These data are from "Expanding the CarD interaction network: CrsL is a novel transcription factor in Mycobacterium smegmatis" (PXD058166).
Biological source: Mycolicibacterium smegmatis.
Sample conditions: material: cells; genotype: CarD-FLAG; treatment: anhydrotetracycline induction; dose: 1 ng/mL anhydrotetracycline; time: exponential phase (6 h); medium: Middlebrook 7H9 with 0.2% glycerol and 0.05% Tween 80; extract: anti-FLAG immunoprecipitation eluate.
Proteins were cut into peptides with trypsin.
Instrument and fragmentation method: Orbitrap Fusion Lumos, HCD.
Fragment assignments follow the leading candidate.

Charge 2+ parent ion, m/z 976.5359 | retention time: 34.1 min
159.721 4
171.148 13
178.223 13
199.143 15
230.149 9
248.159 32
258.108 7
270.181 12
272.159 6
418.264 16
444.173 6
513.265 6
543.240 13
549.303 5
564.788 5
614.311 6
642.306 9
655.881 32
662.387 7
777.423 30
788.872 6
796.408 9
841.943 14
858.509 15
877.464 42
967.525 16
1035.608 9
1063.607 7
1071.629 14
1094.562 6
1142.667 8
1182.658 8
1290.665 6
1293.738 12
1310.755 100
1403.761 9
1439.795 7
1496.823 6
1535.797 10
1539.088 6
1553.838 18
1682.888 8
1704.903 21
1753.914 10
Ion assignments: 248.159 = y2 +TK, 418.264 = y4 +GI, 549.303 = y5 +M, 662.387 = y6 +L, 858.509 = y8 +PV, 1071.629 = y10 +GR, 1142.667 = y11 +A, 1310.755 = y13 +PA, 655.881 = y13++, 1439.795 = y14 +E, 1496.823 = y15 +G, 1553.838 = y16 +G, 777.423 = y16++, 1682.888 = y17 +E, 841.943 = y17++, 1753.914 = y18 +A, 877.464 = y18++, 199.143 = b2 +VV, 270.181 = b3 +A, 513.265 = b6 +EGG, 642.306 = b7 +E, 1094.562 = b12, 1290.665 = b14 +PV, 1403.761 = b15 +L, 796.408 = b17++ +MG, 1704.903 = b18 +I, 230.149 = y2-H2O, 1293.738 = y13-NH3, 171.148 = a2, 614.311 = a7, 967.525 = p-H2O++, 258.108 = internal AEG, 272.159 = internal GIT
Proposed peptides:
#1 VVAEGGEPAAGRPVLMGITK: 0.99
Modifications: none | Cleavages seen: 14 of 19 | From protein: DNA-directed RNA polymerase subunit beta' (rpoC, A0QS66) | Residues: 1194-1213 | Taxon: Mycolicibacterium smegmatis | Order not fixed by the main ion series: P8-A9, G11-R12, P13-V14, T19-K20